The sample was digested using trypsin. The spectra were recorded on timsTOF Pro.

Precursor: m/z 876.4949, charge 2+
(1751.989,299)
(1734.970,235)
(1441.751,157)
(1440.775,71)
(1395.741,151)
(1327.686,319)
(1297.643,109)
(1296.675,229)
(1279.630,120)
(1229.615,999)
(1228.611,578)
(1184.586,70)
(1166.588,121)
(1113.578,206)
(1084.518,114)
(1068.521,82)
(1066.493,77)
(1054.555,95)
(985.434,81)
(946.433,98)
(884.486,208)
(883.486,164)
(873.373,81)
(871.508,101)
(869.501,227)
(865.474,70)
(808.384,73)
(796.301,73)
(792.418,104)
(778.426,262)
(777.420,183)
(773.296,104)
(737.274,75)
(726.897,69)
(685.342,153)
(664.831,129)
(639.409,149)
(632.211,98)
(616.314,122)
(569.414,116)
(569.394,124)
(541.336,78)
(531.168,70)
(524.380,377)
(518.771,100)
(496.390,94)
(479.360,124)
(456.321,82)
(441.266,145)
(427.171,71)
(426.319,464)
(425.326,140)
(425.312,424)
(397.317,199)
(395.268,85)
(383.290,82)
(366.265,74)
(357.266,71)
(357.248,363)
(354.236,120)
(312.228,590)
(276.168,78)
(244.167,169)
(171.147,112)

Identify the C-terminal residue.
Lysine (K)

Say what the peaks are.
312.228 b3
1228.611 y11
425.312 b4
524.380 b5
357.248 y3
1327.686 y12
1751.989 prec
1296.675 b12
869.501 y8
1113.578 y10
397.317 a4
777.420 y14^2+
244.167 y2
883.486 b8
1395.741 b13
639.409 b6
569.394 y5
1279.630 b12-17
171.147 a2
1054.555 b10
496.390 a5
456.321 y4
1440.775 y13
865.474 b8-18

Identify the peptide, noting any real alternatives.
VVILVDDEGNEIVLPK - 99%

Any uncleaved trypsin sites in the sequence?
The peptide contains none.